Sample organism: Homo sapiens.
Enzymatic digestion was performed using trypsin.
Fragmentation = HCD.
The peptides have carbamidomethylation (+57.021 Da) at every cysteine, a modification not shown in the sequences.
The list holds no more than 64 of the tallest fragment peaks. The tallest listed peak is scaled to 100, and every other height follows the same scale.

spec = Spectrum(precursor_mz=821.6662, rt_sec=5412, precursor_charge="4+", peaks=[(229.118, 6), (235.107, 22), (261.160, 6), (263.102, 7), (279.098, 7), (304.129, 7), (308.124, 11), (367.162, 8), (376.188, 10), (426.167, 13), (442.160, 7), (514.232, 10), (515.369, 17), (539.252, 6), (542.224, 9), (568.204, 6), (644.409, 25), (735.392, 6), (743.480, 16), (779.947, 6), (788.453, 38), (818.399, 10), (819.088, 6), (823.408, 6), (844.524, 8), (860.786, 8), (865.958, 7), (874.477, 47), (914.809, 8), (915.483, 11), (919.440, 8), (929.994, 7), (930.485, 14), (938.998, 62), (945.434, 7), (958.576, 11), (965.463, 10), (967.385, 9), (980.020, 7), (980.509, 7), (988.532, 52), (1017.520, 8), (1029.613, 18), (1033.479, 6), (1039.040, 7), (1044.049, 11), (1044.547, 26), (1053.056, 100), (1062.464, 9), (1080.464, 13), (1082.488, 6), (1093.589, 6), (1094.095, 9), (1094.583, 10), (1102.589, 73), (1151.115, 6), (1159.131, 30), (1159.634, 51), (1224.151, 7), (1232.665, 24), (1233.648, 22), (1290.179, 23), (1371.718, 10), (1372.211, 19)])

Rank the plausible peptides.
FSSGYYDFLVEVEGDNRYIANTVELRVK, probability 99%

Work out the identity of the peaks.
1053.06 (y18^2), 1102.59 (y19^2), 939.00 (y16^2), 988.53 (y17^2), 1159.63 (y20^2 iso1), 874.48 (y15^2), 788.45 (y13^2), 1159.13 (y20^2), 1044.55 (y18-NH3^2), 644.41 (y5), 1232.67 (y21^2), 1290.18 (y22^2), 235.11 (b2), 1372.21 (y23^2 iso1), 1029.61 (y9), 515.37 (y4), 743.48 (y6), 930.49 (y16-NH3^2), 426.17 (internal-YDF), 1080.46 (b9), 1044.05 (y18-H2O^2), 308.12 (internal-SGY), 958.58 (y8), 514.23 (a5), 376.19 (internal-DFL), 1371.72 (y23^2), 1094.10 (y19-H2O^2 iso1), 1062.46 (b9-H2O), 967.39 (b8), 542.22 (b5), 844.52 (y7), 914.81 (y23^3), 980.02 (y17-NH3^2), 263.10 (internal-DF), 279.10 (internal-YD), 929.99 (y16-H2O^2), 1224.15 (y21-NH3^2), 442.16 (internal-YYD), 304.13 (b3-H2O), 865.96 (y15-NH3^2), 229.12 (internal-VE), 539.25 (internal-YDFL), 735.39 (y19^3), 1093.59 (y19-H2O^2), 779.95 (y13-NH3^2), 261.16 (internal-FL)

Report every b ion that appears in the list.
b2, b5, b8 and b9.

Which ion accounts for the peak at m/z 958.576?
The m/z 958.576 peak is y8, meaning the last 8 residues (NTVELRVK), charge 1+.

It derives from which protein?
Dolichyl-diphosphooligosaccharide--protein glycosyltransferase subunit 2 (RPN2, P04844), residues 341 to 368.

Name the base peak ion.
The ion y18^2 accounts for m/z 1053.056: the last 18 residues (EVEGDNRYIANTVELRVK), charge 2+.